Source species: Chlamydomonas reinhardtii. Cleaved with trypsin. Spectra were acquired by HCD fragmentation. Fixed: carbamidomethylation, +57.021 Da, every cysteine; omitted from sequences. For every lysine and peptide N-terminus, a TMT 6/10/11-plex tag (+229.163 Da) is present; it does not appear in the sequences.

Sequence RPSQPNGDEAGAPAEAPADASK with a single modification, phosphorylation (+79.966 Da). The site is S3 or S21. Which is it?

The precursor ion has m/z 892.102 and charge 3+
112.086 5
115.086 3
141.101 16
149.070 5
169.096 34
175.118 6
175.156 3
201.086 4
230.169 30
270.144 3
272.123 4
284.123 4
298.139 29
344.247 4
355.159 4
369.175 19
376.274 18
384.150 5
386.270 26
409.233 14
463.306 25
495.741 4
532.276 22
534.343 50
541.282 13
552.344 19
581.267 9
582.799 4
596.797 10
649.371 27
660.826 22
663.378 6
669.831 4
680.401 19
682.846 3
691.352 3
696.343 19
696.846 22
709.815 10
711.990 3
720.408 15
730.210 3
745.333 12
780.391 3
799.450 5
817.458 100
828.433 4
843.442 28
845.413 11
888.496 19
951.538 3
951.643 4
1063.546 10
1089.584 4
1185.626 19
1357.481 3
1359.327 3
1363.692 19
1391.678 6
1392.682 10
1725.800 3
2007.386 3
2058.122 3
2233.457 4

It sits on S3: RPS[Phospho]QPNGDEAGAPAEAPADASK. The assignment to S3 agrees with y3 at 534.343, y4 at 649.371 and y6 at 817.458, while the assignment to S21 does not.

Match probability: 99%
Assignments:
ion	m/z
y6	817.46
y3	534.34
int(AP)	169.10
whole tag	230.17
int(PAE)	298.14
y4	649.37
b1	386.27
y2	463.31
b11-H3PO4++	660.83
b8-H3PO4++	532.28
b12-H3PO4++ 13C	696.85
b12-H3PO4++	696.34
int(APAE)	369.18
b4-H3PO4	680.40
b3-H3PO4	552.34
y10	1185.63
y7	888.50
y1	376.27
int(AP-CO)	141.10
y5	720.41
y6++	409.23
b12++	745.33
b11++	709.82
b9-H3PO4++	596.80
b8-H3PO4	1063.55
b8++	581.27
b12-H3PO4	1391.68
y6-H2O	799.45
R-NH3 immonium	112.09
int(PNGD)	384.15
int(APAD)	355.16
int(AEA)	272.12
int(PAD)	284.12
int(EA)	201.09
b14-H3PO4++	780.39